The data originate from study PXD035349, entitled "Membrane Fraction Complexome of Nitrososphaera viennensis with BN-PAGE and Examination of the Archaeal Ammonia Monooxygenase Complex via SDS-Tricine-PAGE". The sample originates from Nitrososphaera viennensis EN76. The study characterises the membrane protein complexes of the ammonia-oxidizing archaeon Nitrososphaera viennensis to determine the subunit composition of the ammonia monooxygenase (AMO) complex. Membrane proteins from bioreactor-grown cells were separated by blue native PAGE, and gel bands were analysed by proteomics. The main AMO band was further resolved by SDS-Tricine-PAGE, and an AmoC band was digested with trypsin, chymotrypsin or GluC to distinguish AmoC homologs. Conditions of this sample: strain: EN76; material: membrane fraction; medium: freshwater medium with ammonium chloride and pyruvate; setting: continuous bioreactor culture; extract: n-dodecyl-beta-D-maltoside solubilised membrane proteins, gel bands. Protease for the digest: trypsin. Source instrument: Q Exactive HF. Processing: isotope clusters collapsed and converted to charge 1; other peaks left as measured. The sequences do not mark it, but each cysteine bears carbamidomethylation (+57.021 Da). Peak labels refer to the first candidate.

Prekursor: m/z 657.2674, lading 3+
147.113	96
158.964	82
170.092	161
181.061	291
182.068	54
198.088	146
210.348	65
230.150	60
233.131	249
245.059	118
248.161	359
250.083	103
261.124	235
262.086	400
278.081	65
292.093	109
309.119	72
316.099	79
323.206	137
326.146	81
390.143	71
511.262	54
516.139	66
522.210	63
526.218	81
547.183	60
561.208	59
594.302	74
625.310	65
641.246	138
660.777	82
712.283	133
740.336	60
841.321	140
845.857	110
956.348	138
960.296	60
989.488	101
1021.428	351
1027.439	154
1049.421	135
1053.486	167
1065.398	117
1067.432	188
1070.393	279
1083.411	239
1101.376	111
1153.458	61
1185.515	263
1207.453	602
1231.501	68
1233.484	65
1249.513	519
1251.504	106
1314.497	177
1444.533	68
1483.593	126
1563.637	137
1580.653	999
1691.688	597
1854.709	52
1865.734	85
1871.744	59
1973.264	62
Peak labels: 1580.65 [y13] | 1207.45 [y10] | 1691.69 [y14-NH3] | 262.09 [b2] | 248.16 [y2] | 1070.39 [y9] | 261.12 [int PY] | 198.09 [b2-CH4SO] | 841.32 [y7] | 641.25 [y5] | 956.35 [y8] | 1563.64 [y13-NH3] | 712.28 [y6] | 1483.59 [y12] | 245.06 [b2-NH3] | 845.86 [y14-H2O^2+] | 147.11 [y1] | 660.78 [y11^2+] | 326.15 [b3-CH4SO] | 526.22 [y4] | 390.14 [b3] | 625.31 [int PYIHN] | 740.34 [int PYIHND] | 230.15 [y2-H2O]
Best hit: NM[Oxidation]QPYIHNDEADM[Dioxidation]DTK
Confidence in the match: 85%
Could also be: other, 15%
Molecular formula: C79H120N22O33S2 | Precursor mass error: -1.3 ppm | Matched intensity: 51% | Backbone bonds with an ion: 13 of 15 | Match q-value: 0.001 | Source protein: succinate dehydrogenase (sdhB, A0A060HCL0)